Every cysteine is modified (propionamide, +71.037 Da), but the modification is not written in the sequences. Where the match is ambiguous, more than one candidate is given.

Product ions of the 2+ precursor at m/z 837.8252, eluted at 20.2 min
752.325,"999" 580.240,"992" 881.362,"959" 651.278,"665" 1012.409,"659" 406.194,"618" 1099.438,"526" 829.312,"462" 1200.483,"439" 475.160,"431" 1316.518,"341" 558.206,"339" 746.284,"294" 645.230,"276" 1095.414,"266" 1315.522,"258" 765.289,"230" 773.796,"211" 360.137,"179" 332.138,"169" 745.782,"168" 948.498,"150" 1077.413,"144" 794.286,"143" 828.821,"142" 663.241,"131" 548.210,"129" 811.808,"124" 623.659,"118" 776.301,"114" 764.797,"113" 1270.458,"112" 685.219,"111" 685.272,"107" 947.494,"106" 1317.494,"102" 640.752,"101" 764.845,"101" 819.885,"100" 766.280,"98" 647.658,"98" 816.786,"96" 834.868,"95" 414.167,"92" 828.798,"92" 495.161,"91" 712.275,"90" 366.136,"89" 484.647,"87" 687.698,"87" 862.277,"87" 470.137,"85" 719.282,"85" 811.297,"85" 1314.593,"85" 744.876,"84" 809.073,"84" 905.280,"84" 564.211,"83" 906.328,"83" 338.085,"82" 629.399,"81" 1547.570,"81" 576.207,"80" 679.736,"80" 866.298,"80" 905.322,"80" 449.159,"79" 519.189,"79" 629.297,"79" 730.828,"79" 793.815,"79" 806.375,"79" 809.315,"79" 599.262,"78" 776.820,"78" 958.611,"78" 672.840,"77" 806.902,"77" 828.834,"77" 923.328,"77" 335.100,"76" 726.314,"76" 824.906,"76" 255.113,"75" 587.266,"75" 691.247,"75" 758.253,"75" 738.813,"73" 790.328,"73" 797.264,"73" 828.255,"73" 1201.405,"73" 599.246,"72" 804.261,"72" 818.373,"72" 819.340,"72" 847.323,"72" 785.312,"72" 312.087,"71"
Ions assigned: a4 at 332.138; b4 at 360.137; y4 at 406.194; b5 at 475.160; b6-H2O at 558.206; b6 at 576.207; y5 at 580.240; b7-H2O at 645.230; y6 at 651.278; b7 at 663.241; y7 at 752.325; y14-H2O++ at 764.797; y14-NH3++ at 765.289; y14++ at 773.796; b8 at 794.286; y15++ at 809.315; p-H2O++ at 828.821; p-NH3++ at 829.312; y8 at 881.362; b9-H2O at 905.322; b9-H2O isotope at 906.328; b9 at 923.328; y9 at 1012.409; b11-H2O at 1077.413; b11 at 1095.414; y10 at 1099.438; y11 at 1200.483; y12 at 1315.522; y12 isotope at 1316.518
Putative IDs: {"GAGCDTSMETACGDSK": 0.99}
Formula: C62H103N19O29S3; Error: +1.6 ppm; Intensity explained: 61%; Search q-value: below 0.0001; Protein's organism: Homo sapiens; Observed mass: 1673.636 Da; Residues whose order the peaks leave open: G3-C4, G13-K16

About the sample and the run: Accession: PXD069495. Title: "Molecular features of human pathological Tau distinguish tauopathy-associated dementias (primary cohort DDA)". Taxon: Homo sapiens. Sample details: material: cerebral cortex; clinical group: chronic traumatic encephalopathy; extract: sarkosyl-insoluble fraction. Digest: trypsin. What were the spectra measured on? timsTOF Pro.